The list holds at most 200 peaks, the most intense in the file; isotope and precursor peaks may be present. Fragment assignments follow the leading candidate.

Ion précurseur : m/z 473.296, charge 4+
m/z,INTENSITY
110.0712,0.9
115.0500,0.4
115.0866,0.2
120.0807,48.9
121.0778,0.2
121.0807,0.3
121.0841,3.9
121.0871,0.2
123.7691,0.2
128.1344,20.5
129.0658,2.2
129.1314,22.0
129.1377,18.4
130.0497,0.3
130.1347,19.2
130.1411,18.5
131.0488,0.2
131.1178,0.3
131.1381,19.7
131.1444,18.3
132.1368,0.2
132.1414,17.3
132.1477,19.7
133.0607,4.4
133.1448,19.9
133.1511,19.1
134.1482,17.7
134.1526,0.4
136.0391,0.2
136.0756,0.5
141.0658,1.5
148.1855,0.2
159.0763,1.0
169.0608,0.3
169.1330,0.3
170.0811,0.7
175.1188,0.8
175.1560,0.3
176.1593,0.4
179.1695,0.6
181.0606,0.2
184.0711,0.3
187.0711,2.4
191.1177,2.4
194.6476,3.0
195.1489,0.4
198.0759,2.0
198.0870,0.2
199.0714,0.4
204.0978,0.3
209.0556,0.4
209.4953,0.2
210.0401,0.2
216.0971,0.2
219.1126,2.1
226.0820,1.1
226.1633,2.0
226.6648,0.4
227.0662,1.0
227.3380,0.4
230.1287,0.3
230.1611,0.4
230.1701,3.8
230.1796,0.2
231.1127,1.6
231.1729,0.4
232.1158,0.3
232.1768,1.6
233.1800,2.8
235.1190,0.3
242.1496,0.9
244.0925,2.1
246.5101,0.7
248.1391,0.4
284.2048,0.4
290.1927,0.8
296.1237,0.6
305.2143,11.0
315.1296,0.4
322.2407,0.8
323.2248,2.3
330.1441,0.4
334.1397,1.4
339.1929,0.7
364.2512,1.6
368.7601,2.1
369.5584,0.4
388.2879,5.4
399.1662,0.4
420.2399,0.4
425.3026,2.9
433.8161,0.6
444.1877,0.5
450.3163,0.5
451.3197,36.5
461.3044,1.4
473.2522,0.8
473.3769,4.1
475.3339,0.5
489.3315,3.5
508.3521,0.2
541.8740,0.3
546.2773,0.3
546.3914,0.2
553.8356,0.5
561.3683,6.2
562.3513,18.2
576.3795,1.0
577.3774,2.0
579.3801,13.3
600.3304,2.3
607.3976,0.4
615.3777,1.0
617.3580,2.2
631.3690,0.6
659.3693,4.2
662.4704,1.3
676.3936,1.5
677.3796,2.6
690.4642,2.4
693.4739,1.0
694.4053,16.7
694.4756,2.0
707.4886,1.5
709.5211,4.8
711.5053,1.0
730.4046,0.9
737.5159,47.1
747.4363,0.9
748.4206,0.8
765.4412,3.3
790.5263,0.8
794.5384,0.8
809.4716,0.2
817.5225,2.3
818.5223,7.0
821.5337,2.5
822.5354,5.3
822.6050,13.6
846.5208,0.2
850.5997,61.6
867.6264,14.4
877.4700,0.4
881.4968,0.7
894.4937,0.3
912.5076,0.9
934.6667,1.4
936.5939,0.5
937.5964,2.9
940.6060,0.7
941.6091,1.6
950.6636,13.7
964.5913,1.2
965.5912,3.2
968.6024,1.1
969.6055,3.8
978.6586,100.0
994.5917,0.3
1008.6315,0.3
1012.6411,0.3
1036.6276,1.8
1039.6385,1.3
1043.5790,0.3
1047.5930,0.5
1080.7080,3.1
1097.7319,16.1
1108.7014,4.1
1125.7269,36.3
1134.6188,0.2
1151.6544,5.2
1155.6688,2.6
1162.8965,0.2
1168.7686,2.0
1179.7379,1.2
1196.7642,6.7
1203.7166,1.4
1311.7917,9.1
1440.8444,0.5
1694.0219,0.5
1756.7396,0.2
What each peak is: 451.32 = y1, 226.16 = y1²⁺, 579.38 = y2, 290.19 = y2²⁺, 694.41 = y3, 765.44 = y4, 912.51 = y5, 737.52 = b1, 850.60 = b2, 978.66 = b3, 1125.73 = b4, 1196.76 = b5, 1311.79 = b6, 561.37 = y2-H2O, 562.35 = y2-NH3, 676.39 = y3-H2O, 677.38 = y3-NH3, 339.19 = y3-NH3²⁺, 747.44 = y4-H2O, 748.42 = y4-NH3, 894.49 = y5-H2O, 1108.70 = b4-NH3, 1179.74 = b5-NH3, 709.52 = a1, 822.61 = a2, 950.66 = a3, 1097.73 = a4, 1168.77 = a5, 159.08 = internal-AD-CO, 187.07 = internal-AD, 191.12 = internal-FA-CO, 216.10 = internal-DQ-CO, 219.11 = internal-FA, 242.15 = internal-IQ, 244.09 = internal-DQ, 315.13 = internal-ADQ, 334.14 = internal-FAD, 120.08 = immonium F, 305.21 = cleaved tag, 128.13 = reporter ion, 129.13 = reporter ion, 129.14 = reporter ion, 130.13 = reporter ion, 130.14 = reporter ion, 131.14 = reporter ion, 131.14 = reporter ion, 132.14 = reporter ion, 132.14 = reporter ion, 132.15 = reporter ion, 133.14 = reporter ion, 133.15 = reporter ion, 134.15 = reporter ion, 134.15 = reporter ion, 121.08 = immonium F iso1, 226.66 = y1²⁺ iso1
Candidate sequences: {"[+304.2071]-K[+304.2071]IQFADQK[+304.2071]": "very strong"}
Modified residues: a TMTpro tag on the N-terminus, a TMTpro tag on K1 and a TMTpro tag on K8
Theoretical neutral mass: 1889.1556 Da
Bonds covered: 7 of 7
Precursor neutral mass: 1889.155 Da
Stretches of unproven order: none

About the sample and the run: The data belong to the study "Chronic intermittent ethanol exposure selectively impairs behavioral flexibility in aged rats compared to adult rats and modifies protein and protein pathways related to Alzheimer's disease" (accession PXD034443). The origin of the sample is Rattus norvegicus. The sample: material: hippocampus; time: aged (70 weeks old at start); tmt mix: ethanol gavage and water gavage rats; fraction: 16. Digestion: trypsin. Spectra were acquired on Q Exactive HF.